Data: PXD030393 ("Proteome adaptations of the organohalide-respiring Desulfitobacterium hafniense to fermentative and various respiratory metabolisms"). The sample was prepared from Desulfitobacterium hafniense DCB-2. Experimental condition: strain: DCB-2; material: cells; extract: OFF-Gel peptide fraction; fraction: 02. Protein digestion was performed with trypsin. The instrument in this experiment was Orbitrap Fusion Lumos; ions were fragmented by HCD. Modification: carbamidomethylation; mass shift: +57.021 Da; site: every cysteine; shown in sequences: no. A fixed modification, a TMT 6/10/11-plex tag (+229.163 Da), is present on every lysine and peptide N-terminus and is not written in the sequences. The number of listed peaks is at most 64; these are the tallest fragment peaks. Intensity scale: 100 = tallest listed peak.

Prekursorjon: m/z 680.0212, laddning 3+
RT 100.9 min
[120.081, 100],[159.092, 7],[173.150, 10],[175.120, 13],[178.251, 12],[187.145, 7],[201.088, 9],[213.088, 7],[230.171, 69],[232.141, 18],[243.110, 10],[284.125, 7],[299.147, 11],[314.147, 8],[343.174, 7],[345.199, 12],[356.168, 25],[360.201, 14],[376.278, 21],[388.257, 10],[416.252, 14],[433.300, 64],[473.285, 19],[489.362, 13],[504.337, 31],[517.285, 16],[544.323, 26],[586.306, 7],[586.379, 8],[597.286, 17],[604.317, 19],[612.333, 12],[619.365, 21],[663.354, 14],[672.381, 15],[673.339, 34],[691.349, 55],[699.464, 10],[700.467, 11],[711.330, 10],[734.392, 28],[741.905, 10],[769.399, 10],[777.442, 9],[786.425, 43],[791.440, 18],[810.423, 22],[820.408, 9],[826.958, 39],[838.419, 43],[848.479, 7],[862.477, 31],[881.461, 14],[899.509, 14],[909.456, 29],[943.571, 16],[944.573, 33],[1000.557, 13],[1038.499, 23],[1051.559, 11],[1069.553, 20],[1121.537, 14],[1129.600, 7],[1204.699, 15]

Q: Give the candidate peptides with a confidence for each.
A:
* GTESSFAETLNQALQGR: 99%

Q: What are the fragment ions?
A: 120.081 -> immonium F | 230.171 -> tag ion | 691.349 -> b5 | 786.425 -> y7 | 838.419 -> b6 | 673.339 -> b5-H2O | 909.456 -> b7 | 544.323 -> y5 | 1038.499 -> b8 | 810.423 -> a6 | 604.317 -> b4 | 473.285 -> y4 | 232.141 -> y2 | 517.285 -> b3 | 672.381 -> y6 | 1121.537 -> b9-H2O | 899.509 -> y8 | 360.201 -> y3 | 881.461 -> a7 | 663.354 -> a5 | 1000.557 -> y9 | 175.120 -> y1 | 243.110 -> internal NQ | 769.399 -> y7-NH3 | 820.408 -> b6-H2O | 201.088 -> internal AE | 314.147 -> internal NQA | 1129.600 -> y10 | 586.306 -> b4-H2O | 343.174 -> y3-NH3